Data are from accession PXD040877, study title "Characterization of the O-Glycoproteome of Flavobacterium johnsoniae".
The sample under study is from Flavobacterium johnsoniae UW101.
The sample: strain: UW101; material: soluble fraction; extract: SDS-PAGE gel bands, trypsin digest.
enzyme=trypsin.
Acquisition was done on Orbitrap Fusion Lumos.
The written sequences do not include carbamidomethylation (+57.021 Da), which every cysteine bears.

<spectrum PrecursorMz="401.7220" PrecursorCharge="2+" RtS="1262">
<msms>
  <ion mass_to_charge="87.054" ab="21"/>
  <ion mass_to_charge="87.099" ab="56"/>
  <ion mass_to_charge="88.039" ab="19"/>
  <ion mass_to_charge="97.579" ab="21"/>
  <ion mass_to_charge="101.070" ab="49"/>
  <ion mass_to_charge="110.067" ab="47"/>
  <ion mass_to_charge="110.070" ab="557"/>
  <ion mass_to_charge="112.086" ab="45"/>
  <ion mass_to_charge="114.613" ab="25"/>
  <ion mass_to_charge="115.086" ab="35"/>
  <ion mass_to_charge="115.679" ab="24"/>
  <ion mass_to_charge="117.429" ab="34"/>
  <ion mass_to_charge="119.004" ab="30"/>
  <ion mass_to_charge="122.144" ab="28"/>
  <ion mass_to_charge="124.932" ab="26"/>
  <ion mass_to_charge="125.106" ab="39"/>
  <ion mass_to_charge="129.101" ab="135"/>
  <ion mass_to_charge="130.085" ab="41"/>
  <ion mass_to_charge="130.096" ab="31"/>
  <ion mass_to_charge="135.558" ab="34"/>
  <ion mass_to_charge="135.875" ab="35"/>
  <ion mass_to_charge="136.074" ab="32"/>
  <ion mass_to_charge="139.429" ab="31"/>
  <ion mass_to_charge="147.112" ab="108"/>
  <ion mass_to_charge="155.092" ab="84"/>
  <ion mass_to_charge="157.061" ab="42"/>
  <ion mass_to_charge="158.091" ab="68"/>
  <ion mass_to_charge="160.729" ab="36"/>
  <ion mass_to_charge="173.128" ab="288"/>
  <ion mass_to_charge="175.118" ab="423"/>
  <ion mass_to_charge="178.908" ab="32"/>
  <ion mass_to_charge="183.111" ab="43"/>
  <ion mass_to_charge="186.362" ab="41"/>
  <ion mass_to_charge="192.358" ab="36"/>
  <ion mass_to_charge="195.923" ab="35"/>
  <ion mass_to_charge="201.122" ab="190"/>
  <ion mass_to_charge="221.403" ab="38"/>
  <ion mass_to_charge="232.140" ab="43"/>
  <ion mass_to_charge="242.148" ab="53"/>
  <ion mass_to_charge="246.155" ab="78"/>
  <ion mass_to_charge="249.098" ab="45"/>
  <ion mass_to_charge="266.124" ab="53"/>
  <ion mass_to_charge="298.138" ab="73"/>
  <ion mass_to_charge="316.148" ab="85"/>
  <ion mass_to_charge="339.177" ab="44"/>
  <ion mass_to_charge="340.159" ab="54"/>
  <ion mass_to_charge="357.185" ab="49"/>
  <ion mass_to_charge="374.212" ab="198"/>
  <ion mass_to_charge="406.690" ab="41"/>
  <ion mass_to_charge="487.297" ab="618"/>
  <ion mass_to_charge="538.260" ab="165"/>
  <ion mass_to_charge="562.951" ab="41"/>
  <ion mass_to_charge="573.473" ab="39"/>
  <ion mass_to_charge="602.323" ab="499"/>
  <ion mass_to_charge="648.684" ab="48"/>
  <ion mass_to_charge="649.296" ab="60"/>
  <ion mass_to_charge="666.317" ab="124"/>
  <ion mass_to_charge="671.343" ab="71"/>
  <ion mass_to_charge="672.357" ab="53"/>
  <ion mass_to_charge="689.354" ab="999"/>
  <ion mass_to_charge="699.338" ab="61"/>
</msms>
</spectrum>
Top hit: LSDIQAR
Probability correct: 99%
Modified residues: none; Protein: DNA gyrase subunit A (gyrA, A5FGR8); Taxon: Flavobacterium johnsoniae; Observed mass: 801.429 Da; Residues the ladder does not order: none
Peak assignments: y1 175.118 | y2 246.155 | y3 374.212 | y4 487.297 | y5 602.323 | y6 689.354 | b2 201.122 | b3 316.148 | y1-NH3 158.091 | y3-NH3 357.185 | y6-H2O 671.343 | b2-H2O 183.111 | b3-H2O 298.138 | a2 173.128 | int(IQ) 242.148 | Imm-D 88.039 | Imm-Q 101.070 | Imm-R-NH3 112.086